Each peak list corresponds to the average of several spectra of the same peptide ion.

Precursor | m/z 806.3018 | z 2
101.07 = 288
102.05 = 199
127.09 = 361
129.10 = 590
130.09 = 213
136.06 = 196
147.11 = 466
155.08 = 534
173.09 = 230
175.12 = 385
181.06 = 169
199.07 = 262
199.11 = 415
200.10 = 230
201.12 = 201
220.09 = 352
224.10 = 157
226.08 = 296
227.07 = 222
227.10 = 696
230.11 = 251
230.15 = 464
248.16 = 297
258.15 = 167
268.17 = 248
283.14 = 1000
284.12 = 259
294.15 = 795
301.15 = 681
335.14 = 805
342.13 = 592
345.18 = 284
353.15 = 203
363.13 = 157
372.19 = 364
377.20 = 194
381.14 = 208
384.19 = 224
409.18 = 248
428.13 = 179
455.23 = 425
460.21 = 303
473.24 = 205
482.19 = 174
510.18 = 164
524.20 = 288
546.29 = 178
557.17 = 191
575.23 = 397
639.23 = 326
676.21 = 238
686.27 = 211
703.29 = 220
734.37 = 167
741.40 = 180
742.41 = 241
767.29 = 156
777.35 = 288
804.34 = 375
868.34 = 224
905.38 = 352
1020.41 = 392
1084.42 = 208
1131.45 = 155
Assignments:
ion	m/z
imm. Q	101.07
a1	102.05
y1-H2O	129.10
y1-NH3	130.09
y1	147.11
b2-H2O	227.07
y2-CH4SO	230.15
y2	294.15
y3-CH4SO	345.18
b4-H2O	381.14
y3	409.18
y4-CH4SO	460.21
b5-H2O	510.18
y4	524.20
y5-CH4SO	575.23
y5	639.23
y6-CH4SO	703.29
y6	767.29
y7-CH4SO	804.34
y7	868.34
y8-CH4SO	905.38
y9-CH4SO	1020.41
y9	1084.42
Peptide candidates:
  EN(+0.98)GPEDTTQDDDM(+15.99)K (0.99)
Modifications: deamidation on N2 and oxidation on M13
Elemental formula: C61H94N16O33S
Bond coverage: 8 of 13
Species: Escherichia coli
Stretches of unproven order: E1-E5, D6-T7

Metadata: The sample originates from Escherichia coli. Note that fragmentation was by HCD.